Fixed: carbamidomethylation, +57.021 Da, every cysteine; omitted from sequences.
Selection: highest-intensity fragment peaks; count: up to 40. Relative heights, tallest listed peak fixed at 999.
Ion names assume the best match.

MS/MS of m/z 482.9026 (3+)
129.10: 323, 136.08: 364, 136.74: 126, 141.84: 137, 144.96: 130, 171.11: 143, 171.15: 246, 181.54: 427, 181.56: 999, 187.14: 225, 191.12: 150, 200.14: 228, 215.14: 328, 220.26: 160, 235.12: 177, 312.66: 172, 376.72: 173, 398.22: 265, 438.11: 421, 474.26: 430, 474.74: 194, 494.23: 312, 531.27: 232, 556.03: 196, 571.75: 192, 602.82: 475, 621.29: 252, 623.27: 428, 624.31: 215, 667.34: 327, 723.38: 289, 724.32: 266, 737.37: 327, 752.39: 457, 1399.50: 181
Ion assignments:
y4: 494.23
y5 +E: 623.27
y6 +T: 724.32
b3 +FLH: 398.22
b5 +PE: 624.31
b5 2+: 312.66
b6 +V: 723.38
y1-H2O: 129.10
Sequence: FLHPEVTEAM(+15.99)EK
Probability: 90%
Modifications: oxidation on M10
Molecular formula: C64H99N15O21S
Intensity explained: 23%
Cleavages seen: 5 of 11
Measured neutral mass: 1445.686 Da
Order taken from the database: F1-H3, P4-E5, A9-K12

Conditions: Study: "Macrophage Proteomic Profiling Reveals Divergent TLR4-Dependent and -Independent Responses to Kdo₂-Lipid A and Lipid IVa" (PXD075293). Sample from Mus musculus. Recorded for this sample: strain: immortalized bone-marrow-derived macrophages (iBMDM); material: cells; genotype: AOAH knockout; treatment: Pam3CSK4 priming then transfected Kdo2-lipid A (double stimulation); time: 6 h priming then 24 h transfection. Digested with trypsin. The instrument was LTQ Orbitrap Elite, and the fragmentation method was HCD.